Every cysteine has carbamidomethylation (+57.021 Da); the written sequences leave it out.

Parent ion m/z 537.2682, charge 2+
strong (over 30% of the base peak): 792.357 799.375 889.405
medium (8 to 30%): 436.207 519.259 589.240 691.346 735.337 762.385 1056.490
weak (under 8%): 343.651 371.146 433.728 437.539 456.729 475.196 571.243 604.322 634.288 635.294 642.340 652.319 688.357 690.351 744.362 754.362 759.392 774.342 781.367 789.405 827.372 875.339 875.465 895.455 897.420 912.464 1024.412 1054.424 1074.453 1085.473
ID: LAPGTDWTGR - firm, 99%
Theoretical neutral mass: 1072.5302 Da
Error: -7.7 ppm
Bonds covered: 5 of 9
From protein: Glutamate pyruvate transaminase (PDIGIT_LOCUS4689, A0A9W4U9Q5)
Residues: 465-474
Organism: Periconia digitata
Precursor neutral mass: 1072.522 Da
Order not fixed by the main ion series: L1-A2, W7-R10
Labelled peaks: 436.21 = y8-H2O++ | 519.26 = y4+ | 634.29 = y5+ | 735.34 = y6+ | 774.34 = y7-H2O+ | 792.36 = y7+ | 889.41 = y8+

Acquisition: The analysed material came from Periconia digitata. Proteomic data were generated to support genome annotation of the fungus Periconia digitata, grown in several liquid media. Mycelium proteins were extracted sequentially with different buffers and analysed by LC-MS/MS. Recorded for this sample: strain: Y3 (CNCM I-4278); material: mycelium. Digestion enzyme: trypsin. Spectrometer: timsTOF Pro.